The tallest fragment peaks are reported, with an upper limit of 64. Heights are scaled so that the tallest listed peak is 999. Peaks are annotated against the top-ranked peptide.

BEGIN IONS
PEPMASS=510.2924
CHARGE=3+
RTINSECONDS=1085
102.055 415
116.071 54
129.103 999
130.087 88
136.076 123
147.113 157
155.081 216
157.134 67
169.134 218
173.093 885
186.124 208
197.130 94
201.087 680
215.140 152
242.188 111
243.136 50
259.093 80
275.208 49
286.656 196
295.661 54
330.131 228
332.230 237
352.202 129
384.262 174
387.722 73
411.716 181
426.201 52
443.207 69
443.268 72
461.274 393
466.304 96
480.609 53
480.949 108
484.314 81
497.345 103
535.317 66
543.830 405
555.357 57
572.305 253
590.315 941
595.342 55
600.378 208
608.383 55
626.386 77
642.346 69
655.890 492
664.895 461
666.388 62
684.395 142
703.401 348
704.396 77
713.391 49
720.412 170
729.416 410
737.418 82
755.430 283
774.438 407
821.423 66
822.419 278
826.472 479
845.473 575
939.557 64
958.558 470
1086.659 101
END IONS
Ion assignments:
ion	m/z
y1	147.113
y2	275.208
y3	332.230
y4	461.274
y5	590.315
y5++	295.661
y6	703.401
y6++	352.202
y7	774.438
y7++	387.722
y8	845.473
y9	958.558
y10	1086.659
y10++	543.830
y11++	600.378
y12++	664.895
y13++	729.416
b2	201.087
b3	330.131
b6	684.395
b7	755.430
b8	826.472
b9	939.557
y1-H2O	129.103
y1-NH3	130.087
y5-H2O	572.305
y5-H2O++	286.656
y10-NH3++	535.317
y12-H2O++	655.890
y13-H2O++	720.412
b6-H2O	666.388
b7-H2O	737.418
a2	173.093
internal GK	186.124
internal EI-CO	215.140
internal IK	242.188
internal EI	243.136
internal EE	259.093
internal KLAA	384.262
internal EIKL	484.314
imm(E)	102.055
Rank 1: AEEIKLAAIEEGKK (prob. 99%)
PTMs: none
Monoisotopic mass: 1527.8508 Da
Precursor error: +3.0 ppm
Backbone bonds with an ion: 13 of 13
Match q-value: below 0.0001
Taxon: Methanococcus maripaludis
Neutral mass: 1527.855 Da

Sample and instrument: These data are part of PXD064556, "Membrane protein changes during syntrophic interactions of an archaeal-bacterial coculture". The study covers Nitratidesulfovibrio vulgaris str. Hildenborough and Methanococcus maripaludis S2. Conditions of this sample: treatment: monoculture; material: whole cells; medium: CCMA medium, anaerobic, 37 °C; time: stationary phase. Proteins were digested with trypsin. Acquired on Orbitrap Exploris 480 with HCD.